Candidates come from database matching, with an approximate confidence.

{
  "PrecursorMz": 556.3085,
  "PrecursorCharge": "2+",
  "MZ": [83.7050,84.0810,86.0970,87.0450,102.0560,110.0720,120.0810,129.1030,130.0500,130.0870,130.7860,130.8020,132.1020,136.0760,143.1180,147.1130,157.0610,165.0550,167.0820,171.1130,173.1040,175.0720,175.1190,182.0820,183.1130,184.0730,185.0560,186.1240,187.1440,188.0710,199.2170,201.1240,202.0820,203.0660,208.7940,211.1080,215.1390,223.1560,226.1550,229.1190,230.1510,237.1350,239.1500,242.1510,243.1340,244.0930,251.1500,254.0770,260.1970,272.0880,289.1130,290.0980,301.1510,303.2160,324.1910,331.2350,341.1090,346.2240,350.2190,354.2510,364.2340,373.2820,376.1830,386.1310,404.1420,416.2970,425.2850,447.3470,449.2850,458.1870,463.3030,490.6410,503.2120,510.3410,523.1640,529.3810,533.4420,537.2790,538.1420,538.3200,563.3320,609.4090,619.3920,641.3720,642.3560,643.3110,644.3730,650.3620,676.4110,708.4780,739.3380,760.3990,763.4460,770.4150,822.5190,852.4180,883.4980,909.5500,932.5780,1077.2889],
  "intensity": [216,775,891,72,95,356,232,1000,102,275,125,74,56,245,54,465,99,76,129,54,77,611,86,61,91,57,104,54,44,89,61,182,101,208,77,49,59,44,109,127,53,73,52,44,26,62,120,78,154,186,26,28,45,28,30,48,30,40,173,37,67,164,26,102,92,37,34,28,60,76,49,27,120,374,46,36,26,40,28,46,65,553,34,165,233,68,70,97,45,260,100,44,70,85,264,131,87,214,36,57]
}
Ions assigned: 84.0810 K-NH3 immonium; 86.0970 L/I immonium; 110.0720 H immonium; 129.1030 y1-H2O; 130.0870 y1-NH3; 147.1130 y1; 175.0720 a2; 184.0730 SN-H2O internal; 185.0560 b2-H2O; 202.0820 SN internal; 203.0660 b2; 223.1560 HL-CO internal; 237.1350 VH internal; 251.1500 HL internal; 260.1970 y2; 272.0880 b3-H2O; 289.1130 SSN internal; 290.0980 b3; 301.1510 SNV internal; 350.2190 VHL internal; 364.2340 HLI internal; 373.2820 y3; 386.1310 b4-H2O; 404.1420 b4; 449.2850 VVHL internal; 463.3030 VHLI internal; 503.2120 b5; 510.3410 y4; 609.4090 y5; 708.4780 y6; 739.3380 b7; 822.5190 y7; 852.4180 b8; 909.5500 y8
Rank 1: DSSNVVHLIK, 99%
Formula: C48H82N14O16 | Protein: Integrin beta-2 (ITGB2, P05107) | Protein's organism: Homo sapiens

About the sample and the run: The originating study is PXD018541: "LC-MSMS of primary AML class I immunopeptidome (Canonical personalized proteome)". The biological source of the sample is Homo sapiens. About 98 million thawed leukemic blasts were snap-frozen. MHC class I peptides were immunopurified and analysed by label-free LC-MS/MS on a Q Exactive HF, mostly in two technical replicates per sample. Which protease was used? None; the peptides were measured undigested. MS used: Q Exactive HF.